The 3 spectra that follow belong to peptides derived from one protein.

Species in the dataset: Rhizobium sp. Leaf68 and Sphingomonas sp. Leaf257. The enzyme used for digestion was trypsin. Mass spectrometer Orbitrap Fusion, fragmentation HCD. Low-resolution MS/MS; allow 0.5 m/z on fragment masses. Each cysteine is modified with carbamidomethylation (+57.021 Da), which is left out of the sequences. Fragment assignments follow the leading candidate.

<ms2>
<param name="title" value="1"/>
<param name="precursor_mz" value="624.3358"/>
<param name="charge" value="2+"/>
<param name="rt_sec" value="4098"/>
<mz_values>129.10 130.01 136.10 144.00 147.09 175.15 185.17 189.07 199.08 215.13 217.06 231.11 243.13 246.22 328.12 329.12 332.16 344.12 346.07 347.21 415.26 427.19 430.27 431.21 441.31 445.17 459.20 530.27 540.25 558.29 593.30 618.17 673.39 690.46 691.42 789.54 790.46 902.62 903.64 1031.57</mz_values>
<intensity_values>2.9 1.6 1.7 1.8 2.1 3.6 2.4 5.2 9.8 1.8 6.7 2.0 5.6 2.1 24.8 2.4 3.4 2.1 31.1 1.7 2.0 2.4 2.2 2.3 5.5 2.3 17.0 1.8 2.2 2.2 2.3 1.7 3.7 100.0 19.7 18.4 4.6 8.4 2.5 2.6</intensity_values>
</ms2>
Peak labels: 175.15 = y1 | 246.22 = y2 | 430.27 = y4 | 593.30 = y5 | 690.46 = y6 | 789.54 = y7 | 902.62 = y8 | 1031.57 = y9 | 217.06 = b2 | 346.07 = b3 | 459.20 = b4 | 558.29 = b5 | 673.39 = y6-17 | 199.08 = b2-18 | 328.12 = b3-18 | 441.31 = b4-18 | 540.25 = b5-18 | 189.07 = a2 | 431.21 = a4 | 136.10 = imm Y | 691.42 = y6+i | 903.64 = y8+i
Call: DTELVPYAIAR
Match confidence: 99%
Not ruled out: none

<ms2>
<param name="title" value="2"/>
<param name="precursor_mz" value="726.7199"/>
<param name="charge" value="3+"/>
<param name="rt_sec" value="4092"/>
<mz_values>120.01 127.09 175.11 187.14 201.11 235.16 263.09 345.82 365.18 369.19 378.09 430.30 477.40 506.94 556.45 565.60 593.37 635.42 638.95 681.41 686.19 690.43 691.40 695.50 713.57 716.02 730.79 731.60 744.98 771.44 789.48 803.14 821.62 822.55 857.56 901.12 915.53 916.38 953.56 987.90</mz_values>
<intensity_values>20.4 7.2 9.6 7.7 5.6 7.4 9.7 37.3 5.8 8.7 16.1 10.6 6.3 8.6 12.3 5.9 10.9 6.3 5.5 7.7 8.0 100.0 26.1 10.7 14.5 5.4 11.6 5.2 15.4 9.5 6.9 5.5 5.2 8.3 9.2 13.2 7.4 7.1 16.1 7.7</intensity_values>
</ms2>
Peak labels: 175.11 = y1 | 430.30 = y4 | 593.37 = y5 | 690.43 = y6 | 345.82 = y6^2 | 789.48 = y7 | 803.14 = y14^2 | 901.12 = y16^2 | 263.09 = b2 | 378.09 = b3 | 638.95 = b11^2 | 695.50 = b12^2 | 744.98 = b13^2 | 771.44 = y7-18 | 235.16 = a2 | 120.01 = imm F | 691.40 = y6+i
Call: FDDPVTKKDTELVPYAIAR
Match confidence: 99%
Not ruled out: none

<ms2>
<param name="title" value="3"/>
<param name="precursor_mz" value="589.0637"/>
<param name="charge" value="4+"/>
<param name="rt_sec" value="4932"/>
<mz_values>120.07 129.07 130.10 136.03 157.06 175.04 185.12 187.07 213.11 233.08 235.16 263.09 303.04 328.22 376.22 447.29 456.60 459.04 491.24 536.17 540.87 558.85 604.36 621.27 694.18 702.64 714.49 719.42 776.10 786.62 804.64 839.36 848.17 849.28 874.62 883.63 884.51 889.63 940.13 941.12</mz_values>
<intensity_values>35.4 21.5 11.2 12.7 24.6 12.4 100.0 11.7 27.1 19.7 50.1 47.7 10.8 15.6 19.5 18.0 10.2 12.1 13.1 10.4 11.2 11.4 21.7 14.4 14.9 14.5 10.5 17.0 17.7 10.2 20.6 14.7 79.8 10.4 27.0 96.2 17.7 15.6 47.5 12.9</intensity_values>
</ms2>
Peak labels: 491.24 = y4 | 604.36 = y5 | 719.42 = y6 | 889.63 = y8 | 702.64 = y12^2 | 776.10 = y13^2 | 804.64 = y14^2 | 848.17 = y15^2 | 883.63 = y16^2 | 940.13 = y17^2 | 714.49 = y19^3 | 213.11 = b2 | 328.22 = b3 | 129.07 = y1-18 | 874.62 = y16-18^2 | 185.12 = a2 | 447.29 = a4 | 120.07 = imm F
Call: IVDFLASGFQKEEGIDLTKDK
Match confidence: 99%
Not ruled out: none

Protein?
Chaperone protein DnaK (dnaK, A0A147J436, Sphingomonas sanguinis).

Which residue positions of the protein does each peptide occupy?
FDDPVTKKDTELVPYAIAR (77-95), DTELVPYAIAR (85-95), IVDFLASGFQKEEGIDLTKDK (231-251).

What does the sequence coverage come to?
Coverage: 40 of 632 residues, 6%.